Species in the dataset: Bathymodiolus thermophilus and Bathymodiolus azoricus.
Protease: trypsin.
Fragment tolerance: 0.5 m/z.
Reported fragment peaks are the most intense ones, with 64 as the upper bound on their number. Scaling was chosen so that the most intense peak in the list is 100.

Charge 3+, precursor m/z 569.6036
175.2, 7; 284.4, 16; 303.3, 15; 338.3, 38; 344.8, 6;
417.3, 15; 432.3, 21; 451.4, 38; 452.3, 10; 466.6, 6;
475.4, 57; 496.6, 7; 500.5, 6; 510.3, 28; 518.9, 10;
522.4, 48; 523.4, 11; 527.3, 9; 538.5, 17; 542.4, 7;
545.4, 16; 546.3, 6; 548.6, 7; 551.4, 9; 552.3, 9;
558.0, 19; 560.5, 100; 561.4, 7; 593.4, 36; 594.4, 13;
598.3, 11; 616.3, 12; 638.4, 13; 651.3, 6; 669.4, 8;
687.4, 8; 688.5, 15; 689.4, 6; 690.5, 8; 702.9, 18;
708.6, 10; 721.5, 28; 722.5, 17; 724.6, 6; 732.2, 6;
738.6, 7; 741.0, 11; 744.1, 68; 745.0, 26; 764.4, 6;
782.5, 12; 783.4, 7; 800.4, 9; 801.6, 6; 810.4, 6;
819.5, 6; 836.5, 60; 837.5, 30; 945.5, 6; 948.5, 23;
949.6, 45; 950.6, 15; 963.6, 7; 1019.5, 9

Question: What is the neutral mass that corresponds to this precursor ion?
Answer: Taking the proton mass 1.00728 off the m/z and then multiplying by 3 gives 1705.789 Da.

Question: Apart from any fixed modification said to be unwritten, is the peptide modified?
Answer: None.

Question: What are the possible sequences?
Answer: LIGYNEEEAQQEAGR
Chance of being right: 99%
Could also be: none in contention

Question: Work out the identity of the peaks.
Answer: 175.2 [y1], 303.3 [y3], 432.3 [y4], 560.5 [y5], 688.5 [y6], 344.8 [y6 2+], 741.0 [y13 2+], 284.4 [b3], 690.5 [b6], 819.5 [b7], 948.5 [b8], 1019.5 [b9], 510.3 [b9 2+], 638.4 [b11 2+], 702.9 [b12 2+], 738.6 [b13 2+], 542.4 [y5-H2O], 500.5 [y9-H2O 2+], 689.4 [y6 iso1]